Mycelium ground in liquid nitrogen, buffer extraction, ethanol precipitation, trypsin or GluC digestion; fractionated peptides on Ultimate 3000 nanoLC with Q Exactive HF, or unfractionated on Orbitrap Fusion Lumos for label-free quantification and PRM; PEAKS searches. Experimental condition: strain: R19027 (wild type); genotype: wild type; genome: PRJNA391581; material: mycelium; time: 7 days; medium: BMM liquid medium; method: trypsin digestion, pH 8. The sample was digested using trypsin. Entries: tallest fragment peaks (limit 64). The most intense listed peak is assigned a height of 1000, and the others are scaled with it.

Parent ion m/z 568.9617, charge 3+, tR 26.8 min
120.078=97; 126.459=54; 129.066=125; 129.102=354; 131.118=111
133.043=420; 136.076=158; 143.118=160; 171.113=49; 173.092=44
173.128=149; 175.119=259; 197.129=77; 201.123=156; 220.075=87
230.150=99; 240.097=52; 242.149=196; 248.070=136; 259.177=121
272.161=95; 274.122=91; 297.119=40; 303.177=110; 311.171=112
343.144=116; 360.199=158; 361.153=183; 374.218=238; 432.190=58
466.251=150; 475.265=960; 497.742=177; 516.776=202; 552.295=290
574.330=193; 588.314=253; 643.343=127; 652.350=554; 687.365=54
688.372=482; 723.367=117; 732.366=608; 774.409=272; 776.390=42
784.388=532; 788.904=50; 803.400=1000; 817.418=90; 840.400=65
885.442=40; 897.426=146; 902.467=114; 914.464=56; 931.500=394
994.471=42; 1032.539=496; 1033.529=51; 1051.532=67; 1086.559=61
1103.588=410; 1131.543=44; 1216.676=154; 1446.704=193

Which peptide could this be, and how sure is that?
AGLC(cam)SLATKDNVTAQR
Reliability: near certain
Alternative assignments: none

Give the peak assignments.
* 803.400 = y7
* 475.265 = y4
* 732.366 = y13^2+
* 652.350 = y12^2+
* 1032.539 = y9
* 688.372 = y6
* 133.043 = imm C(cam)
* 1103.588 = y10
* 931.500 = y8
* 552.295 = y10^2+
* 175.119 = y1
* 374.218 = y3
* 516.776 = y9^2+
* 242.149 = b3
* 574.330 = y5
* 1446.704 = y13-NH3
* 361.153 = int. LC(cam)S
* 143.118 = int. GL-CO
* 201.123 = int. SL
* 1216.676 = y11
* 466.251 = y8^2+
* 173.128 = int. SL-CO
* 248.070 = int. C(cam)S
* 643.343 = y12-H2O^2+
* 129.066 = b2
* 723.367 = y13-H2O^2+
* 343.144 = int. LC(cam)S-H2O
* 902.467 = b9
* 303.177 = y2
* 230.150 = int. TK
* 272.161 = int. SLA
* 274.122 = int. LC(cam)
* 817.418 = y15^2+
* 220.075 = int. C(cam)S-CO
* 1086.559 = y10-NH3
* 432.190 = int. C(cam)SLA
* 914.464 = y8-NH3
* 788.904 = y14^2+
* 171.113 = int. GL
* 173.092 = int. AT
* 1131.543 = b11
* 885.442 = b9-NH3